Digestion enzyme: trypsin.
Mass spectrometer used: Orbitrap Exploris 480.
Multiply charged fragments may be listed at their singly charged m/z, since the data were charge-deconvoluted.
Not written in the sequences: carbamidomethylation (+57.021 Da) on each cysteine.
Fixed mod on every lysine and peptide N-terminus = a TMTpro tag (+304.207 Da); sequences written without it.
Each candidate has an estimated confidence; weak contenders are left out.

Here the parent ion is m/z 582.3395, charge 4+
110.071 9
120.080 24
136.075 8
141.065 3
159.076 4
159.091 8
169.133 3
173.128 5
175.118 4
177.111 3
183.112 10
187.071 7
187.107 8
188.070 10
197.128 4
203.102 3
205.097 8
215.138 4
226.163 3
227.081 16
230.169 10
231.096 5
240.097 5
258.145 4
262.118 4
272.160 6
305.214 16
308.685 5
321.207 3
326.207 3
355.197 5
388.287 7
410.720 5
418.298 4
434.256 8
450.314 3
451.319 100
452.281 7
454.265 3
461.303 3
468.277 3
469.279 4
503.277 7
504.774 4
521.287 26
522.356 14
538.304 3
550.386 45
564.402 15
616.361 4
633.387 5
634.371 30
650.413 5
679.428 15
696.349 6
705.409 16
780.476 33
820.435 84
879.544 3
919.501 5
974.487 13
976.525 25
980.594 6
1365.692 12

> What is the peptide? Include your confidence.
1. ESLADVGVTGLTVTEVK | high, 99%

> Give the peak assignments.
mz,ion
451.319,y1
226.163,y1++
550.386,y2
679.428,y3
780.476,y4
879.544,y5
980.594,y6
434.256,b1
521.287,b2
634.371,b3
705.409,b4
820.435,b5
919.501,b6
976.525,b7
503.277,b2-H2O
616.361,b3-H2O
141.065,internal TG-H2O
159.076,internal TG
187.071,internal AD
197.128,internal LT-H2O
203.102,internal TE-CO
215.138,internal LT
231.096,internal TE
258.145,internal GVT
272.160,internal SLA
305.214,tag ion

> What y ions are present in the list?
y1, y2, y3, y4, y5 and y6.

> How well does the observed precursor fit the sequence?
Taking 582.3395 as the calculated m/z, the error equals 0.0 ppm.

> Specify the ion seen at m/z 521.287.
m/z 521.287 is identified as b2, representing the first 2 residues (ES), charge 1+.